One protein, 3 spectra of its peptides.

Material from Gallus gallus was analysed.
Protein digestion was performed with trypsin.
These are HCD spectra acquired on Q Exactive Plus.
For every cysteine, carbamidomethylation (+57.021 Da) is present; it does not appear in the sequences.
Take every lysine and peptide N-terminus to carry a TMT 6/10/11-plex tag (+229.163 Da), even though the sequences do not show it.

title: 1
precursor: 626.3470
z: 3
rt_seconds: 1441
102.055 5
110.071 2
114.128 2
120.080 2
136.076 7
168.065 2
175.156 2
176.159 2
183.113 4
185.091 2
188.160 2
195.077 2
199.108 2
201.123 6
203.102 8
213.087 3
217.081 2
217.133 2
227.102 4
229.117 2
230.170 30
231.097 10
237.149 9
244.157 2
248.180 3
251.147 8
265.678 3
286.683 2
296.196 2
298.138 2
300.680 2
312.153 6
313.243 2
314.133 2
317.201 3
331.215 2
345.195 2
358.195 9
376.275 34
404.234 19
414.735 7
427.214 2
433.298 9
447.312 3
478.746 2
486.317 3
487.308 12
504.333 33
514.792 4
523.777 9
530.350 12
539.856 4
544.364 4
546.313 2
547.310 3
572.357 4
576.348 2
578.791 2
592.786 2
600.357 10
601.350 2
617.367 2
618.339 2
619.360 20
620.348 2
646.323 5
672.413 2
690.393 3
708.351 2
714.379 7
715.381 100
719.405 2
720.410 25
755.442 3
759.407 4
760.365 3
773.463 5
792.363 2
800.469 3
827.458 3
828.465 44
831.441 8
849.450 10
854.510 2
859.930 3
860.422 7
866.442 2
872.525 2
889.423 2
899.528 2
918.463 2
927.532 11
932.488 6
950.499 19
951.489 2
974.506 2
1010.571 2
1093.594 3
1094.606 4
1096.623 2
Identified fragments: {"y1 +K": 376.275, "y2 +Q": 504.333, "y3 +D": 619.360, "y4 +T": 720.410, "y5 +E": 849.450, "y6 +T": 950.499, "b1 +S": 317.201, "b2 +S": 404.234, "b4 +PV": 600.357, "b5 +D": 715.381, "b6 +L": 828.465, "b7 +V": 927.532, "y2-17": 487.308, "y2-17^2+": 244.157, "y3-18": 601.350, "y5-18": 831.441, "y6-18": 932.488, "b8-18": 1010.571, "a4": 572.357, "a6": 800.469, "p-18^3+": 620.348, "int(VT-18)": 183.113, "int(SP)": 185.091, "int(VT)": 201.123, "int(TE-28)": 203.102, "int(TE-18)": 213.087, "int(TD)": 217.081, "int(DL)": 229.117, "int(TE)": 231.097, "int(PVD)": 312.153, "imm(E)": 102.055, "intact tag": 230.170}
Peptide: SSPVDLVTETDQK
Chance of being right: 99%

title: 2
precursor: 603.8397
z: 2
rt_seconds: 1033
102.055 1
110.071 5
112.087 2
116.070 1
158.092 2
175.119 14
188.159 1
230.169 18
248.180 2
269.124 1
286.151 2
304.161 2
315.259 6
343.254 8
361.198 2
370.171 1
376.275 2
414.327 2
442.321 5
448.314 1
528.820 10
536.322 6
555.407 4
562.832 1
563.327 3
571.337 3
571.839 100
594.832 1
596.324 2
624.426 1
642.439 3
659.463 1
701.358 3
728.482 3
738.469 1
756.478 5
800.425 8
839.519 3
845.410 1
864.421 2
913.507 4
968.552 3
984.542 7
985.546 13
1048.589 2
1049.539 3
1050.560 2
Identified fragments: {"y1 +R": 175.119, "y2 +E": 304.161, "y7": 864.421, "b1 +I": 343.254, "b2 +V": 442.321, "b3 +L": 555.407, "b4 +S": 642.439, "b5 +N": 756.478, "y1-17": 158.092, "y2-18": 286.151, "y6-64": 701.358, "y7-64": 800.425, "b4-18": 624.426, "b5-18": 738.469, "b6-64": 839.519, "a1": 315.259, "a2": 414.327, "a5": 728.482, "p-64^2+": 571.839, "p-18^2+": 594.832, "imm(E)": 102.055, "imm(R-17)": 112.087, "intact tag": 230.169}
Peptide: IVLSNM[+15.9949]ER
Chance of being right: 99%

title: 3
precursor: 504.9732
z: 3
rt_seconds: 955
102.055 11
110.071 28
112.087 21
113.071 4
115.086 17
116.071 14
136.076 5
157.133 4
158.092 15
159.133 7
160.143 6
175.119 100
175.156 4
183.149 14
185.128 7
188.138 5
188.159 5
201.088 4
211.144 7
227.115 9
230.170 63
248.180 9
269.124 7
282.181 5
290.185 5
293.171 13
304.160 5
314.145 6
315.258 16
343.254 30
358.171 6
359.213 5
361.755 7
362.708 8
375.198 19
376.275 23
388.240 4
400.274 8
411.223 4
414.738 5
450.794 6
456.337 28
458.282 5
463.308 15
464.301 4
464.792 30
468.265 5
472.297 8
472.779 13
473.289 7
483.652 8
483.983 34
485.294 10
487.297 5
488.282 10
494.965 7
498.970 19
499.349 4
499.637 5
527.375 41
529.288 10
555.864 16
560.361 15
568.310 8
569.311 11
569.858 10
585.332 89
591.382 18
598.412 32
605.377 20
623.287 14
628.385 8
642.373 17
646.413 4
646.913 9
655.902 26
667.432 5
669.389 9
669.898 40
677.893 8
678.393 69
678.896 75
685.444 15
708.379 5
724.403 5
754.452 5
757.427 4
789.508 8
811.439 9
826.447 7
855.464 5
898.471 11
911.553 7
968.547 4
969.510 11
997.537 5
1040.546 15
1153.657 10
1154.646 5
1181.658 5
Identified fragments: {"y1 +R": 175.119, "y2 +E": 304.160, "y3 +A": 375.198, "y4 +I": 488.282, "y5 +P": 585.332, "y5^2+": 293.171, "y7^2+ +SR": 414.738, "y10^2+ +AAS": 529.288, "b1 +I": 343.254, "b2 +I": 456.337, "b3 +A": 527.375, "b4 +A": 598.412, "b5 +S": 685.444, "b7^2+ +SR": 464.792, "b9^2+ +PI": 569.858, "b10^2+ +A": 605.377, "b11^2+ +E": 669.898, "y1-17": 158.092, "y3-17": 358.171, "y5-17": 568.310, "y6-17": 724.403, "y6-17^2+": 362.708, "y7-17": 811.439, "y8-17": 898.471, "y9-17": 969.510, "y10-17": 1040.546, "b5-18": 667.432, "b7-17": 911.553, "a1": 315.258, "p-18^3+": 498.970, "int(IA-28)": 157.133, "int(PI-28)": 183.149, "int(IA)": 185.128, "int(AE)": 201.088, "int(PI)": 211.144, "int(PIA)": 282.181, "int(PIAE)": 411.223, "imm(E)": 102.055, "imm(R-17)": 112.087, "intact tag": 230.170}
Peptide: IIAASSRPIAER
Chance of being right: 99%
Likely interfering peptide: GIVEESVTGVHR, charge 3, m/z 504.61; its peaks: b2 400.274, y4 468.265, y5 569.311, b4 628.385, b5 757.427

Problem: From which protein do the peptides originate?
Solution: Inositol-1-monophosphatase (IMPA1, A0A8V0XJA5).

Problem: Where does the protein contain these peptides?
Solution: SSPVDLVTETDQK (67-79), IVLSNMER (204-211), IIAASSRPIAER (280-291).

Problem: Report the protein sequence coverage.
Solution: Residue count: 33 covered of 308 total (11%).